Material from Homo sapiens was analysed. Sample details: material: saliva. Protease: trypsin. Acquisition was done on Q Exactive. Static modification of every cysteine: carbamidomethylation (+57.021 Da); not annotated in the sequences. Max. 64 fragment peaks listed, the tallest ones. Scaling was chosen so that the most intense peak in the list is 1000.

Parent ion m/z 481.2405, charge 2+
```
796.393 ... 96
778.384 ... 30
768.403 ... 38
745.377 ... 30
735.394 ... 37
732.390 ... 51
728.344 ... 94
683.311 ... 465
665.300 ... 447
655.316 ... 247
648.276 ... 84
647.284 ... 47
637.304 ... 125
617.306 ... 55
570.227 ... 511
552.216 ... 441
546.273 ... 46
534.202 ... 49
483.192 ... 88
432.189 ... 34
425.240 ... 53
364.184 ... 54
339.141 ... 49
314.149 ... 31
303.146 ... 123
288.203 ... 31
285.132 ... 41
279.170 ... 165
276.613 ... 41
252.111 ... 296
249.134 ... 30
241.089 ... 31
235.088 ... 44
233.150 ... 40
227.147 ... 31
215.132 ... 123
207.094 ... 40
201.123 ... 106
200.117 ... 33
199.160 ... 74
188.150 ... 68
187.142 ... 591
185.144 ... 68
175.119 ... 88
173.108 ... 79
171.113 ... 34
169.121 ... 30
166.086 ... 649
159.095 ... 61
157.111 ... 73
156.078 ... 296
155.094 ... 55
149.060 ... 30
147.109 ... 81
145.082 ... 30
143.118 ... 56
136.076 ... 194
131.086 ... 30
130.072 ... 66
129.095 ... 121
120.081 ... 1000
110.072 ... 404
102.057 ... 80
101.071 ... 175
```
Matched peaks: 166.086 (y1) | 279.170 (y2) | 252.111 (b2) | 339.141 (b3) | 483.192 (b5) | 570.227 (b6) | 683.311 (b7) | 796.393 (b8) | 552.216 (b6-H2O) | 276.613 (b6-H2O 2+) | 665.300 (b7-H2O) | 778.384 (b8-H2O) | 655.316 (a7) | 768.403 (a8) | 201.123 (internal SI) | 110.072 (immonium H) | 120.081 (immonium F)
First choice: HNSSGSILF (confident, 99%)
Formula: C42H64N12O14 | Precursor mass error: -0.0 ppm | Intensity explained: 58% | Protein: Leukocyte elastase inhibitor (SERPINB1, P30740) | Taxon: Homo sapiens | Observed mass: 960.466 Da | Order taken from the database: H1-N2, S4-G5